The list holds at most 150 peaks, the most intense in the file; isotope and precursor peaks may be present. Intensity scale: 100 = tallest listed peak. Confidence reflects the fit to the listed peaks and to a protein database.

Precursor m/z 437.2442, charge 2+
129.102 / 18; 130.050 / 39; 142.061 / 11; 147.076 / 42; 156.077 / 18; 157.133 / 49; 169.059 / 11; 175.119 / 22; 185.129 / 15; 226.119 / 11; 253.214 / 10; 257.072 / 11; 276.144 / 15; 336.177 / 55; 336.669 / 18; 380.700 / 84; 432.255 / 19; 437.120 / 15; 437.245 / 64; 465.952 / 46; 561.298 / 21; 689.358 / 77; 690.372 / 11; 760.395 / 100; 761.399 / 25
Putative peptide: IAQEKER - 0.99
PTMs: none
Chemical formula: C36H64N12O13
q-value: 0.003
Species: Homo sapiens
Peak annotations: 157.133 a2 | 175.119 y1 | 185.129 b2 | 336.177 y5-H2O²⁺ | 336.669 y5-NH3²⁺ | 380.700 y6²⁺ | 432.255 y3 | 437.245 precursor²⁺ | 561.298 y4 | 689.358 y5 | 760.395 y6 | 761.399 y6 M+1

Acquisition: Sampled organism(s): Homo sapiens. Recorded for this sample: material: lens fiber cells; extract: urea-insoluble fraction; lens region: outer nucleus. The protease used was trypsin. Fragmentation was carried out by HCD, with Q Exactive as the instrument.